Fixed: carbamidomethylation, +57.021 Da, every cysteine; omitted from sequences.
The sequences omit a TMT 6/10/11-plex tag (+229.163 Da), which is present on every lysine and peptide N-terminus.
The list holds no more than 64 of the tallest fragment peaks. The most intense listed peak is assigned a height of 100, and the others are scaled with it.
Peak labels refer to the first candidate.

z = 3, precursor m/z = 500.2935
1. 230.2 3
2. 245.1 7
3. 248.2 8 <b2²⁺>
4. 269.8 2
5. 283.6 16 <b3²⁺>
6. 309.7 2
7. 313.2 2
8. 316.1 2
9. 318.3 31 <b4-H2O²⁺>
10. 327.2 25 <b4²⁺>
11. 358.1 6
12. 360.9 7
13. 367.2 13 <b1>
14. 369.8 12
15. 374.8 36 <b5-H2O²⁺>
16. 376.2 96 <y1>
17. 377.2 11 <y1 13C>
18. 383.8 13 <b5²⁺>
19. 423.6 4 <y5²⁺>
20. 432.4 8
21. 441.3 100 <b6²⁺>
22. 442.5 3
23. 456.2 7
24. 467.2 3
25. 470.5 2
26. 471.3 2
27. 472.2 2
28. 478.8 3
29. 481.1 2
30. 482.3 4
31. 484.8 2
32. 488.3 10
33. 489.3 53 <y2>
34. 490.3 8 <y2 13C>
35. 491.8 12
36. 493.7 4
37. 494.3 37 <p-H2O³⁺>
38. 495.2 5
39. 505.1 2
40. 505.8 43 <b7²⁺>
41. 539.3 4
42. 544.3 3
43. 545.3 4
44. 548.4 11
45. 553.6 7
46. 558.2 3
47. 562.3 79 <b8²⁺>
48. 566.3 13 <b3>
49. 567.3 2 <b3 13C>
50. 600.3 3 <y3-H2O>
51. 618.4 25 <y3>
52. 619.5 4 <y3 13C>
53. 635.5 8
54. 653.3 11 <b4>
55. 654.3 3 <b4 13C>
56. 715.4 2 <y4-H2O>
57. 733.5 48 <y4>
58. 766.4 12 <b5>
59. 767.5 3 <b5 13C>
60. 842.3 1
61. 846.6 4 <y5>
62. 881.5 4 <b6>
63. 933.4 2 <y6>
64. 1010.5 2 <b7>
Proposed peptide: HQASIN[+0.9840]ELK (almost certain)
Theoretical neutral mass: 1497.8557 Da | Precursor error: +2.0 ppm | Bonds covered: 8 of 8 | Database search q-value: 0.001 | Precursor neutral mass: 1497.859 Da

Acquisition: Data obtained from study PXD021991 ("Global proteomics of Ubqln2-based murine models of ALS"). Species listed for the study: Homo sapiens and Mus musculus. Recorded for this sample: material: hippocampus; tmt channels: Ubqln2 knockout and wild type littermates mixed; method: TMT10-plex SPS-MS3, Orbitrap Fusion; fraction: 1. The protease used was trypsin. Fragmentation technique: CID. The fragment scans are low resolution (about ±0.5 m/z).